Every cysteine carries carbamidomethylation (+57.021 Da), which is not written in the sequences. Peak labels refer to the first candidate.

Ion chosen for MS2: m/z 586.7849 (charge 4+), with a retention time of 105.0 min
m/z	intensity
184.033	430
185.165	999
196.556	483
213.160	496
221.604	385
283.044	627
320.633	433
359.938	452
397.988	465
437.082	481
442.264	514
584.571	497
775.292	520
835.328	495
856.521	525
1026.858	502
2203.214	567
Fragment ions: 213.160 b2; 442.264 b5; 185.165 a2
First choice: IVATGVCHTDLYHLFEGM(+15.99)HK
Estimated probability: 60%
Runners-up: -
Measured neutral mass: 2343.110 Da

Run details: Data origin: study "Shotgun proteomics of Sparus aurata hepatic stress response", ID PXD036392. The sample was obtained from Sparus aurata. Sample conditions: material: liver; trial: net handling; time: 45 days. Proteins were proteolysed with trypsin. For these measurements the instrument was Q Exactive.